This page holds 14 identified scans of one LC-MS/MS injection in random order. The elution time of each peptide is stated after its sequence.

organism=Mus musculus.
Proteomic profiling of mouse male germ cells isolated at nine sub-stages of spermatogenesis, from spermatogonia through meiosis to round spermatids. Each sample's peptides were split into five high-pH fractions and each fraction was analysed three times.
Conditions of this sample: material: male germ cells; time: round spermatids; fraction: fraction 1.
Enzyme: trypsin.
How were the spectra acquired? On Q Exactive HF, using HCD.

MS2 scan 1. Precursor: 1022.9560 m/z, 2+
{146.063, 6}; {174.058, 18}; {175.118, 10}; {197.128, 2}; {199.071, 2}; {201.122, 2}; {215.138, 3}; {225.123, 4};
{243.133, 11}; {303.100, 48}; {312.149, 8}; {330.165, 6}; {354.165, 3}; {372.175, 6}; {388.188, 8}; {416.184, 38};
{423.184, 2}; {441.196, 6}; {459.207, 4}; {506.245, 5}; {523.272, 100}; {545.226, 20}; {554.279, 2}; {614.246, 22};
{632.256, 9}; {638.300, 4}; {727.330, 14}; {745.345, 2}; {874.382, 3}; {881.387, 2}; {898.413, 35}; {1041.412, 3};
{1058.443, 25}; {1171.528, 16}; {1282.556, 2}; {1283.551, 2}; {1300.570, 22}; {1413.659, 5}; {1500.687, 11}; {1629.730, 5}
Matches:
1. [Acetyl]-MELESIELC[Carbamidomethyl]PYDPNHR - very high
Marked peaks: {"y1": 175.118, "y4": 523.272, "y5": 638.300, "y7": 898.413, "y8": 1058.443, "y9": 1171.528, "y10": 1300.570, "y11": 1413.659, "y12": 1500.687, "y13": 1629.730, "b1": 174.058, "b2": 303.100, "b3": 416.184, "b4": 545.226, "b5": 632.256, "b6": 745.345, "b7": 874.382, "y4-NH3": 506.245, "y7-NH3": 881.387, "y8-NH3": 1041.412, "y10-H2O": 1282.556, "y10-NH3": 1283.551, "b5-H2O": 614.246, "b6-H2O": 727.330, "a1": 146.063, "a3": 388.188, "internal SI": 201.122, "internal EL-CO": 215.138, "internal EL-H2O": 225.123, "internal EL": 243.133, "internal LES": 330.165, "internal ELE-H2O": 354.165, "internal ELE": 372.175, "internal ELES": 459.207}
Recorded at 78.4 min

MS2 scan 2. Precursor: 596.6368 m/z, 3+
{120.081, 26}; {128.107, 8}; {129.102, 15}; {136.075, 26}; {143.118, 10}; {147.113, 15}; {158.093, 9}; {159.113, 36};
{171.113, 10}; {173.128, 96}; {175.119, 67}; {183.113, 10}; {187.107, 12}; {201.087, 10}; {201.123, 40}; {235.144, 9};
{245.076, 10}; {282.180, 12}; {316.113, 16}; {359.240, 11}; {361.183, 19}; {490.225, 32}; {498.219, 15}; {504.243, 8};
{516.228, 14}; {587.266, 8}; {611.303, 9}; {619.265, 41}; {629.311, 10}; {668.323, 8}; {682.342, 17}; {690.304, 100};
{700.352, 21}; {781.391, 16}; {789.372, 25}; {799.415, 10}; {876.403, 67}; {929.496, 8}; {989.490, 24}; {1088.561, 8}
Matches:
1. TVEDAIAVLSVAEEADR - very high
Marked peaks: {"y1": 175.119, "y3": 361.183, "y4": 490.225, "y5": 619.265, "y6": 690.304, "y7": 789.372, "y8": 876.403, "y9": 989.490, "y10": 1088.561, "b2": 201.123, "b5": 516.228, "b6": 629.311, "b7": 700.352, "b8": 799.415, "y1-NH3": 158.093, "b2-H2O": 183.113, "b5-H2O": 498.219, "b6-H2O": 611.303, "b7-H2O": 682.342, "a2": 173.128, "internal AV-CO": 143.118, "internal SV-CO": 159.113, "internal AV": 171.113, "internal SV": 187.107, "internal AE": 201.087, "internal ED": 245.076, "internal EDA": 316.113}
Recorded at 79.3 min

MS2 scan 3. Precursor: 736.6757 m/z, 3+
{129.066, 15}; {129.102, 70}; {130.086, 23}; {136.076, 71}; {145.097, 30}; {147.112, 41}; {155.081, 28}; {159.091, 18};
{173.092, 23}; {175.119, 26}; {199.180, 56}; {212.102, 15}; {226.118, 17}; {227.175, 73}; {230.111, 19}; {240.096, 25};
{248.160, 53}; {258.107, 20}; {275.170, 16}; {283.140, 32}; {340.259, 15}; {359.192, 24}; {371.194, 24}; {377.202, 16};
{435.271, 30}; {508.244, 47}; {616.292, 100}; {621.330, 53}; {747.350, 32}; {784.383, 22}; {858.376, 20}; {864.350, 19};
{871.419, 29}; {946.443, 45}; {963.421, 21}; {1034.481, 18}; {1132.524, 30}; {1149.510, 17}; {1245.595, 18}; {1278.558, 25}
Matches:
1. ATQLEQMKEDYSYIMETK - very high
Marked peaks: {"y1": 147.112, "y2": 248.160, "y3": 377.202, "y4": 508.244, "y5": 621.330, "y6": 784.383, "y7": 871.419, "y8": 1034.481, "y9": 1149.510, "y10": 1278.558, "b2": 173.092, "y1-H2O": 129.102, "y1-NH3": 130.086, "y3-H2O": 359.192, "b2-H2O": 155.081, "b3-H2O": 283.140, "a2": 145.097, "internal TQ-H2O": 212.102, "internal TQ": 230.111, "internal EQ-H2O": 240.096, "internal EQ": 258.107, "internal QLE": 371.194, "imm(Y)": 136.076}
Recorded at 73.0 min

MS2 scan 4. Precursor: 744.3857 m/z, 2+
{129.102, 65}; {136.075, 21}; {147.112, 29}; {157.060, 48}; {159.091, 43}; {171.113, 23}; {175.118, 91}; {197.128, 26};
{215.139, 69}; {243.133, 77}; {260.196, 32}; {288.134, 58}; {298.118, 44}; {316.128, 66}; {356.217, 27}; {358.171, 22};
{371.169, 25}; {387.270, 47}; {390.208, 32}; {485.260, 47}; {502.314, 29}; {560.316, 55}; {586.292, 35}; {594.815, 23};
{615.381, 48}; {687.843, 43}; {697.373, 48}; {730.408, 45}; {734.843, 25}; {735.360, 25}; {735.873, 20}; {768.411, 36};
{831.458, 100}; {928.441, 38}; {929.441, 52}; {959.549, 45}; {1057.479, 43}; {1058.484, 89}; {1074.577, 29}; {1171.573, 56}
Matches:
1. LGENDKTDLDVIR - very high
Marked peaks: {"y1": 175.118, "y3": 387.270, "y5": 615.381, "y6": 730.408, "y7": 831.458, "y8": 959.549, "y9": 1074.577, "y10²⁺": 594.815, "y12²⁺": 687.843, "b2": 171.113, "b7-NH3²⁺": 371.169, "precursor-NH3²⁺": 735.873, "internal NDK": 358.171}
Probably mixed in: EWIEC[Carbamidomethyl]AHGIGGTR [z=2] - b2 316.128, y4 390.208, y6 560.316, y7 697.373, y8 768.411, y9 928.441, y10 1057.479
Recorded at 40.8 min

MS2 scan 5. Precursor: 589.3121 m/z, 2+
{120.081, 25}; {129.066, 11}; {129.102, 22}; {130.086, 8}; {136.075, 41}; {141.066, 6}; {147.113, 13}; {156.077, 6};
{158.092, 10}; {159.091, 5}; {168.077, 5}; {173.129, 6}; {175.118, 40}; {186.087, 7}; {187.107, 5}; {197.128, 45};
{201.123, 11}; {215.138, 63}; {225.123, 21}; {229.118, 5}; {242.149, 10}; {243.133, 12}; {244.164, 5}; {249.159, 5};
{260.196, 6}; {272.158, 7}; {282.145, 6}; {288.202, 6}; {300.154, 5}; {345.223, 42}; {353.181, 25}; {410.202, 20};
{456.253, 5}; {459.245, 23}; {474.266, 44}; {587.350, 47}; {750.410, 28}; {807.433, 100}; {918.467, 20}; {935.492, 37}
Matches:
1. ELQGYIEGIR - very high
Marked peaks: {"y1": 175.118, "y2": 288.202, "y3": 345.223, "y4": 474.266, "y5": 587.350, "y6": 750.410, "y7": 807.433, "y8": 935.492, "b2": 243.133, "y1-NH3": 158.092, "y4-H2O": 456.253, "y8-NH3": 918.467, "y8-H2O²⁺": 459.245, "b2-H2O": 225.123, "b3-H2O": 353.181, "b4-H2O": 410.202, "a2": 215.138, "internal QG": 186.087, "internal LQ": 242.149, "internal IEG-H2O": 282.145, "internal IEG": 300.154, "imm(Y)": 136.075}
Recorded at 53.4 min

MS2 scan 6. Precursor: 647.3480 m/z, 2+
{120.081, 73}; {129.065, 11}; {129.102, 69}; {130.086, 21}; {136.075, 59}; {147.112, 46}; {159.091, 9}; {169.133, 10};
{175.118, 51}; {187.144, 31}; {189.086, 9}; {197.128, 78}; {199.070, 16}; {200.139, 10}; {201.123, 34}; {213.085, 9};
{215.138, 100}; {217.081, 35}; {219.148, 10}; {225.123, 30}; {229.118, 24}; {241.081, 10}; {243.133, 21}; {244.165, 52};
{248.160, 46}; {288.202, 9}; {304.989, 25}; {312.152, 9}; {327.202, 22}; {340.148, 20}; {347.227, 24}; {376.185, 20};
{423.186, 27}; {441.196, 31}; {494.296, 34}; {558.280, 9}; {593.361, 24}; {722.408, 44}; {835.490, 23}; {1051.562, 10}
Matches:
1. ELDTIEVFVTK - very high
Marked peaks: {"y1": 147.112, "y2": 248.160, "y3": 347.227, "y4": 494.296, "y5": 593.361, "y6": 722.408, "y7": 835.490, "y9": 1051.562, "b2": 243.133, "y1-H2O": 129.102, "y1-NH3": 130.086, "b2-H2O": 225.123, "b3-H2O": 340.148, "b4-H2O": 441.196, "a2": 215.138, "internal DT-CO": 189.086, "internal DT-H2O": 199.070, "internal VT": 201.123, "internal DT": 217.081, "internal LD": 229.118, "internal EVF": 376.185, "imm(F)": 120.081}
Recorded at 71.1 min

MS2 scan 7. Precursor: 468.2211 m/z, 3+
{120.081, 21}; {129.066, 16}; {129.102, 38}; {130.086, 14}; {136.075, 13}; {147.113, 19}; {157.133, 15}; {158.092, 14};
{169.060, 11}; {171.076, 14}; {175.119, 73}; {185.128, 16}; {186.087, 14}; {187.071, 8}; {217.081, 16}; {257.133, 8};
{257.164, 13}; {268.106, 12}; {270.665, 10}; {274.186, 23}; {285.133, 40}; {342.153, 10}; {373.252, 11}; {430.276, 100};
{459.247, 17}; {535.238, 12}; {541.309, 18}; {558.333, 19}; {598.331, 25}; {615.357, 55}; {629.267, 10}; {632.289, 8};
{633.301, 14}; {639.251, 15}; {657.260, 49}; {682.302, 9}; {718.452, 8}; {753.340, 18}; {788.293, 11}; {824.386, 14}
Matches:
1. FHGEEGMGQGVVR - very high
Marked peaks: {"y1": 175.119, "y2": 274.186, "y3": 373.252, "y4": 430.276, "y5": 558.333, "y6": 615.357, "b2": 285.133, "b3": 342.153, "b6": 657.260, "b7": 788.293, "y1-NH3": 158.092, "y5-NH3": 541.309, "y6-NH3": 598.331, "b6-H2O": 639.251, "a6": 629.267, "internal GE-H2O": 169.060, "internal GQ": 186.087, "internal GE": 187.071, "imm(F)": 120.081}
Recorded at 28.1 min

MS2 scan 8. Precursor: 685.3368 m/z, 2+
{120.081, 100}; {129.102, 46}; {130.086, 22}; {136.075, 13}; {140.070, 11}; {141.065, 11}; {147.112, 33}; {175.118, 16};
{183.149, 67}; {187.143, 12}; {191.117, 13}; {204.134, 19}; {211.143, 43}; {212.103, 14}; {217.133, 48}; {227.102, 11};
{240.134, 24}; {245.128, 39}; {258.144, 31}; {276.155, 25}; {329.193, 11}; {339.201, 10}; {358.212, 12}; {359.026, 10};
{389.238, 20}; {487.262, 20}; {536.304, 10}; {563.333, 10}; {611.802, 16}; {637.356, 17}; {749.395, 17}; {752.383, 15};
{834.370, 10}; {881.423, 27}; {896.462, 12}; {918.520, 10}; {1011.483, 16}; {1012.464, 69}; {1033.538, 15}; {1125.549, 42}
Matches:
1. FPLMEDTFIEK - very high
Marked peaks: {"y1": 147.112, "y2": 276.155, "y3": 389.238, "y4": 536.304, "y5": 637.356, "y6": 752.383, "y7": 881.423, "y8": 1012.464, "y9": 1125.549, "y10²⁺": 611.802, "b2": 245.128, "b3": 358.212, "b7": 834.370, "y1-H2O": 129.102, "y1-NH3": 130.086, "y2-H2O": 258.144, "a2": 217.133, "internal PL-CO": 183.149, "internal PL": 211.143, "imm(F)": 120.081}
Recorded at 75.2 min

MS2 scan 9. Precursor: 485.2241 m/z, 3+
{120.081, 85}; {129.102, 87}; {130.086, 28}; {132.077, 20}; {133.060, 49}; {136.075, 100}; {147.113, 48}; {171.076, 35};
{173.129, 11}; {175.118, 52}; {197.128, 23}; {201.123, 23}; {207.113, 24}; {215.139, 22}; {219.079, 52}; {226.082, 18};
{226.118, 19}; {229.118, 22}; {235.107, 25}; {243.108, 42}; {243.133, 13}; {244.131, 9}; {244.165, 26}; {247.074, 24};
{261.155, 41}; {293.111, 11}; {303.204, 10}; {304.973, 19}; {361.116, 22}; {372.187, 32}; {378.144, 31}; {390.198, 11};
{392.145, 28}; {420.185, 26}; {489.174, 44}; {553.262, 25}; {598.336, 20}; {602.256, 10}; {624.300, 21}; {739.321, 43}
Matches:
1. DMNQILDAYENK - very high
Marked peaks: {"y1": 147.113, "y2": 261.155, "y3": 390.198, "y4": 553.262, "y5": 624.300, "y6": 739.321, "b2": 247.074, "b3": 361.116, "b4": 489.174, "b5": 602.256, "y1-H2O": 129.102, "y1-NH3": 130.086, "y2-NH3": 244.131, "y3-H2O": 372.187, "a2": 219.079, "internal LD-CO": 201.123, "internal AY-CO": 207.113, "internal LD": 229.118, "internal AY": 235.107, "internal NQ": 243.108, "internal YE": 293.111, "imm(Y)": 136.075}
Recorded at 68.1 min

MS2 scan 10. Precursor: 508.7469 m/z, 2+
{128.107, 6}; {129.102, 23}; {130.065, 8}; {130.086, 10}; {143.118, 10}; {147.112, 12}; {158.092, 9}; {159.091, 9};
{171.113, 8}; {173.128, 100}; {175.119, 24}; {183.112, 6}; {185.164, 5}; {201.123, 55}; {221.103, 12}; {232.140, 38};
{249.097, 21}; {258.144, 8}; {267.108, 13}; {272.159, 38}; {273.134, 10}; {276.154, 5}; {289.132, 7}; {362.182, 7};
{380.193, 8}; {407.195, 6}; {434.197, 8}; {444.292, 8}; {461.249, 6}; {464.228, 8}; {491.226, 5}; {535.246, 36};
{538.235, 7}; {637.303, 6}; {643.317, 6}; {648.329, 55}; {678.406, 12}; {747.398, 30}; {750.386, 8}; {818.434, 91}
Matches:
1. EHLVMMEK - very high
Marked peaks: {"y1": 147.112, "y2": 276.154, "y3": 407.195, "y4": 538.235, "y5": 637.303, "y6": 750.386, "b2": 267.108, "b3": 380.193, "y1-H2O": 129.102, "y1-NH3": 130.086, "y2-H2O": 258.144, "b2-H2O": 249.097, "b3-H2O": 362.182, "b4-H2O": 461.249}
Recorded at 25.4 min

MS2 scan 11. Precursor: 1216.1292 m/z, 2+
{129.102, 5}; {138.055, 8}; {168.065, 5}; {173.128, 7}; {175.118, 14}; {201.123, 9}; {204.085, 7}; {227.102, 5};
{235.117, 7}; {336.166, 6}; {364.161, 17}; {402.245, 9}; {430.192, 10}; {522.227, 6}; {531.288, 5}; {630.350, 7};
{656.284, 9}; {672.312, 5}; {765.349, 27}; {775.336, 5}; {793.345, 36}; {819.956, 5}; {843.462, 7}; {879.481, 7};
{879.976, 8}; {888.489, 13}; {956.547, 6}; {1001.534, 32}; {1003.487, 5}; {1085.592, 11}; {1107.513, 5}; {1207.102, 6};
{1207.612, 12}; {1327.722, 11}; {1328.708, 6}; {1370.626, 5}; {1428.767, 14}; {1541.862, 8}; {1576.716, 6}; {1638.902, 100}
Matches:
1. SINDPEHPLTLEELNVVEQVR - high
Marked peaks: {"y1": 175.118, "y3": 402.245, "y4": 531.288, "y5": 630.350, "y7": 843.462, "y8": 956.547, "y9": 1085.592, "y11": 1327.722, "y12": 1428.767, "y13": 1541.862, "y14": 1638.902, "y14²⁺": 819.956, "y15²⁺": 888.489, "y17²⁺": 1001.534, "b2": 201.123, "b4": 430.192, "b6": 656.284, "b7": 793.345, "b9": 1003.487, "y15-H2O²⁺": 879.481, "y15-NH3²⁺": 879.976, "b7-H2O": 775.336, "a2": 173.128, "a7": 765.349, "precursor-NH3²⁺": 1207.612, "internal PE": 227.102, "internal HP": 235.117, "internal PEH": 364.161}
Recorded at 75.3 min

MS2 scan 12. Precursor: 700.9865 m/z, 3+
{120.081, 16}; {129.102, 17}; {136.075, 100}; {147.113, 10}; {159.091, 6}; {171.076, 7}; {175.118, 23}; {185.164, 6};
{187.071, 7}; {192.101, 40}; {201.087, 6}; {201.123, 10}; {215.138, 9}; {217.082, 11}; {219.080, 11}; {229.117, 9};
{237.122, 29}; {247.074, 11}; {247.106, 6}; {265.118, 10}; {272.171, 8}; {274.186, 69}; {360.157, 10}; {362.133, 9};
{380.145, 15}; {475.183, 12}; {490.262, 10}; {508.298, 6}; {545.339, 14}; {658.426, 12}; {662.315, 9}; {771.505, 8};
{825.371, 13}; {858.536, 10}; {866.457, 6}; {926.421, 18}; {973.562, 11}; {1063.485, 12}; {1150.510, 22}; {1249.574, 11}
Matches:
1. YTDMLDIVSHTYGDTDVR - very high
Marked peaks: {"y1": 175.118, "y2": 274.186, "y4": 490.262, "y6": 662.315, "y7": 825.371, "y8": 926.421, "y9": 1063.485, "y10": 1150.510, "y11": 1249.574, "b2": 265.118, "b3": 380.145, "b2-H2O": 247.106, "b3-H2O": 362.133, "a2": 237.122, "internal LD-CO": 201.123, "internal TD": 217.082, "internal DM-CO": 219.080, "internal LD": 229.117, "internal DM": 247.074, "internal DML": 360.157, "internal DMLD": 475.183, "imm(Y)": 136.075}
Recorded at 75.3 min

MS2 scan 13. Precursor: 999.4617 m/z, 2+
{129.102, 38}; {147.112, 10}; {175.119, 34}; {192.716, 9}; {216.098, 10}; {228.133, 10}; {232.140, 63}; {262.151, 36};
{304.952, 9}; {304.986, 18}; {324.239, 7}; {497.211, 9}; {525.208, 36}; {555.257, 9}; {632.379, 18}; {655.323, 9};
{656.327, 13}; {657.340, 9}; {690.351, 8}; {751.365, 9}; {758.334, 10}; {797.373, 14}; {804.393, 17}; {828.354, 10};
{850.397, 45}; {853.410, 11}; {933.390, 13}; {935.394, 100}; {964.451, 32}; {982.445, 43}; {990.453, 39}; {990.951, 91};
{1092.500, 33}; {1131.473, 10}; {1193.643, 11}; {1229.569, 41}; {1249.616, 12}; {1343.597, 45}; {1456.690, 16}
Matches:
1. QFEHLNHQNPNTFESR - very high
Marked peaks: {"y1": 175.119, "y2": 262.151, "y7": 850.397, "y8": 964.451, "y9": 1092.500, "y10": 1229.569, "y11": 1343.597, "y12": 1456.690, "y13²⁺": 797.373, "b5": 655.323, "b4-NH3": 525.208, "b6-H2O": 751.365, "precursor-H2O²⁺": 990.453, "precursor-NH3²⁺": 990.951, "internal NT": 216.098, "internal LN": 228.133}
Recorded at 28.3 min

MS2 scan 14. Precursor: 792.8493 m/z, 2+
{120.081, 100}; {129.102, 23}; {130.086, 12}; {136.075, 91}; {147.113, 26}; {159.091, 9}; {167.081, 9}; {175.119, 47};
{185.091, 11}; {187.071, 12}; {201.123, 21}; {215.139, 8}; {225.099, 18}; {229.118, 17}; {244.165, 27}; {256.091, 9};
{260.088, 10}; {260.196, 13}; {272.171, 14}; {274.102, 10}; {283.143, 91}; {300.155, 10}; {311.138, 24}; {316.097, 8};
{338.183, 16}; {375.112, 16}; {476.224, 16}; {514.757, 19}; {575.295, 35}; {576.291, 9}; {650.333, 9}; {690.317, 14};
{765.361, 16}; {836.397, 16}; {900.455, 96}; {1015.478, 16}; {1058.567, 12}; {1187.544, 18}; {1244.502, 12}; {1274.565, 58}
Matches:
1. FYSGDDPLDVWDR - very high
Marked peaks: {"y1": 175.119, "y3": 476.224, "y4": 575.295, "y5": 690.317, "y7": 900.455, "y8": 1015.478, "y10": 1187.544, "y11": 1274.565, "b2": 311.138, "a2": 283.143, "internal LD-CO": 201.123, "internal LD": 229.118, "internal SGD": 260.088, "internal SGDD": 375.112, "imm(F)": 120.081, "imm(Y)": 136.075, "imm(W)": 159.091}
Recorded at 76.5 min